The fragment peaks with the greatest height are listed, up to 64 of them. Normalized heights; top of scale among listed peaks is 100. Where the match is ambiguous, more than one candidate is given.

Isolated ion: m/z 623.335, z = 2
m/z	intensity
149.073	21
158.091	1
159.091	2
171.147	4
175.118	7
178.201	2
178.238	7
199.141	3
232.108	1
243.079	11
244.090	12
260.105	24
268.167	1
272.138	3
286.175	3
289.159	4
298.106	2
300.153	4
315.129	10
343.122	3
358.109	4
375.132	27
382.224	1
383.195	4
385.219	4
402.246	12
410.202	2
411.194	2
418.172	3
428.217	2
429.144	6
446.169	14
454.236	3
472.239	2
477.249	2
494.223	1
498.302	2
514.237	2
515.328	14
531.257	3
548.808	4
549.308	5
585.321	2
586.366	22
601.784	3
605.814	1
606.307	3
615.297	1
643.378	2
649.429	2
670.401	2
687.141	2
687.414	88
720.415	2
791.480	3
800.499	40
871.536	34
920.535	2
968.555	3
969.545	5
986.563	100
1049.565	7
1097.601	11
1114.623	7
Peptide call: MQDAITAILNR, confident, 99%
Mods: none
Molecular formula: C52H92N16O17S
Intensity explained: 83%
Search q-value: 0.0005
Residues whose order the peaks leave open: none
Annotated peaks: 158.091 y1-NH3, 175.118 y1, 232.108 a2, 243.079 b2-NH3, 244.090 int. QD, 260.105 b2, 268.167 int. AIT-H2O, 272.138 y2-NH3, 286.175 int. AIT, 289.159 y2, 300.153 int. DAI, 315.129 int. QDA, 358.109 b3-NH3, 375.132 b3, 385.219 y3-NH3, 402.246 y3, 418.172 a4, 429.144 b4-NH3, 446.169 b4, 498.302 y4-NH3, 515.328 y4, 548.808 y10-H2O 2+, 549.308 y10-NH3 2+, 586.366 y5, 687.414 y6, 800.499 y7, 871.536 y8, 968.555 y9-H2O, 969.545 y9-NH3, 986.563 y9, 1097.601 y10-NH3, 1114.623 y10

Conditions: In terms of species, the sample is from Pyropia haitanensis. The sample: material: thalli; treatment: desiccation to 5% relative water content. Digest: trypsin. Fragmentation was carried out by HCD, with Orbitrap Fusion Lumos as the instrument.